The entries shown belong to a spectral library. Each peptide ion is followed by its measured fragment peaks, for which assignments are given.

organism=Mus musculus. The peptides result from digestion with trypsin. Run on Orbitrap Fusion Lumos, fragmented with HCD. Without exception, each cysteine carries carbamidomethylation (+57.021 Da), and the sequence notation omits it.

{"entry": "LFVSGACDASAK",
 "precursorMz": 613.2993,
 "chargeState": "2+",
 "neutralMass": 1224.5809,
 "mass": [120.081, 129.102, 130.086, 136.076, 147.113, 167.082, 173.129, 175.119, 187.108, 218.151, 219.149, 226.119, 233.165, 247.145, 261.160, 305.183, 360.231, 376.220, 411.218, 433.690, 450.205, 474.221, 491.249, 564.295, 564.789, 604.314, 651.281, 722.315, 767.406, 779.339, 789.338, 848.358, 862.387, 866.371, 895.451, 947.428, 965.439, 1025.507, 1111.555, 1112.516],
 "int": [33, 19, 5, 10, 8, 3, 4, 9, 8, 3, 9, 5, 81, 4, 74, 8, 4, 10, 5, 5, 5, 3, 6, 5, 3, 3, 11, 9, 6, 33, 3, 6, 3, 100, 4, 6, 71, 4, 4, 9],
 "ion": ["imm F", "y1-H2O", "y1-NH3", "", "y1", "", "", "", "internal VS", "y2", "internal FV-CO", "", "a2", "internal FV", "b2", "y3", "b3", "y4", "", "y9++", "", "y5-NH3", "y5", "", "", "", "y6", "y7", "", "y8", "", "y9-H2O", "", "y9", "", "y10-H2O", "y10", "", "", "y11"]}
How sure: firm